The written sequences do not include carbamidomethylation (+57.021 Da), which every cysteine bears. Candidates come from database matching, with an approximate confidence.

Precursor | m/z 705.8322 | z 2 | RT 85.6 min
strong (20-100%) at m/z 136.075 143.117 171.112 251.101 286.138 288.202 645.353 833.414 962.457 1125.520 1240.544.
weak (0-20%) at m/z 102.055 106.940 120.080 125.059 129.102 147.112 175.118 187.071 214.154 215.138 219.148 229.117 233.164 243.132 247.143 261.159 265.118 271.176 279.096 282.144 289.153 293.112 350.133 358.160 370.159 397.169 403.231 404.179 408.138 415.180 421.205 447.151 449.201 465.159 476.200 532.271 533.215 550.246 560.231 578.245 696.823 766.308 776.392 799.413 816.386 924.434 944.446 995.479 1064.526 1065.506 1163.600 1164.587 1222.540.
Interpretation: GLDYEGMIEDLR (0.99)
Modified residues: none
Theoretical neutral mass: 1409.6497 Da
Matched intensity: 89%
Cleavages seen: 10 of 11
Measured neutral mass: 1409.650 Da
Order taken from the database: G1-L2
Peaks accounted for:
ion	m/z
y1	175.12
y2	288.20
y3	403.23
y4	532.27
y5	645.35
y6	776.39
y7	833.41
y8	962.46
y9	1125.52
y10	1240.54
b2	171.11
b3	286.14
b4	449.20
b5	578.25
b7	766.31
y2-NH3	271.18
y7-NH3	816.39
y8-H2O	944.45
y10-H2O	1222.54
b5-H2O	560.23
a2	143.12
a4	421.21
a5	550.25
parent-H2O++	696.82
int EG	187.07
int IE-CO	215.14
int LD	229.12
int IE	243.13
int DY-CO	251.10
int YE-CO	265.12
int DY	279.10
int YE	293.11
int YEG	350.13
int IED	358.16
int DYE	408.14
int DYEG	465.16
imm E	102.06
imm Y	136.08

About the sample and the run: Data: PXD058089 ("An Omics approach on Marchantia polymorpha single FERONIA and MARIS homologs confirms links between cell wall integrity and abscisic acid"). The sample is from Marchantia polymorpha. Conditions of this sample: run type: fraction series; material: thallus with rhizoids; pooled conditions: Tak-1, Tak-2, Mpfer-1, Mpmri-1; extract: strong cation exchange fractionation; fraction: SCX fraction 7. The enzyme used for digestion was trypsin. Tandem mass spectra were obtained on Q Exactive Plus by means of HCD fragmentation.